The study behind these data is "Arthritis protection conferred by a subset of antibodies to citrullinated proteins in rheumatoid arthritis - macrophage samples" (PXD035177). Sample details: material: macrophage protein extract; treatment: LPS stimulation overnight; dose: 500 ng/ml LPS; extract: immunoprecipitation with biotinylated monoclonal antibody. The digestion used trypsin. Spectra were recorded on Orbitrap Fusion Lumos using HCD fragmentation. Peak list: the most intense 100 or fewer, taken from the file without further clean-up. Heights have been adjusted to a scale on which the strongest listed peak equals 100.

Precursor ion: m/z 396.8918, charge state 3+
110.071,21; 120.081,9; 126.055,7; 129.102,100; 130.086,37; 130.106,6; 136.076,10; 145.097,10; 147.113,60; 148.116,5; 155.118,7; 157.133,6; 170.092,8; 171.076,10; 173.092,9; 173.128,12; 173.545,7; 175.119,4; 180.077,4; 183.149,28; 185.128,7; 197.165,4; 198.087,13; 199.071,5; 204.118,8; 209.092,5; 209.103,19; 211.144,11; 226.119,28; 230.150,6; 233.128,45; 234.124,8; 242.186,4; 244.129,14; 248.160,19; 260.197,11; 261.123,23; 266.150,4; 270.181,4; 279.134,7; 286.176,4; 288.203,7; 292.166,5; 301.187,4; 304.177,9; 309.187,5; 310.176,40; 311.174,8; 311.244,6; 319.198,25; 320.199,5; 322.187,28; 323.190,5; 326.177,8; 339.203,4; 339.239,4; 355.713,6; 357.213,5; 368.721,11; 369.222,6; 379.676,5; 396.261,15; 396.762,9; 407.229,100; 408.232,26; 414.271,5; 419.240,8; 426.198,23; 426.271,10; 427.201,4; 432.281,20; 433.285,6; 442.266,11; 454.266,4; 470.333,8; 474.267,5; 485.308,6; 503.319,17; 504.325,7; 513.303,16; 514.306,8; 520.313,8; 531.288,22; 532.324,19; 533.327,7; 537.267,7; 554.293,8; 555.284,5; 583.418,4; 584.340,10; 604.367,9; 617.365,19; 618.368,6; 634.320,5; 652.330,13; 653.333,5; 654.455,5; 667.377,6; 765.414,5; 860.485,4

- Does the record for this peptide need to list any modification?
  No, nothing to report.

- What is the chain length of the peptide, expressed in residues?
  10 amino acid residues.

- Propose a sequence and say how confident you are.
  1) QSLDKPIPYK (secure, 99%)

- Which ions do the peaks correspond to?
    129.102 y1-H2O
  407.229 y3
  147.113 y1
  310.176 y2
  130.086 y1-NH3
  408.232 y3 13C
  426.198 b4-H2O
  617.365 y5
  198.087 b2-H2O
  652.330 b6-NH3
  136.076 immonium Y
  554.293 b5-H2O
  326.177 b6-H2O(2+)
  204.118 y3(2+)
  520.313 y4
  311.174 b3-H2O
  130.106 y1-H2O 13C
  618.368 y5 13C
  357.213 int. LDK
  653.333 b6-NH3 13C
  199.071 b2-NH3
  765.414 b7-NH3
  309.187 y5(2+)
  292.166 y2-H2O
  148.116 y1 13C
  454.266 int. LDKP
  860.485 y7
  427.201 b4-H2O 13C
  339.239 int. KPI
  301.187 a3
Probable second peptide in the scan: HAIPIIK, 2+, precursor 396.26. Ions: b2 209.103, y2 260.197, b3 322.187, b4 419.240, y4 470.333, b5 532.324, y5 583.418, y6 654.455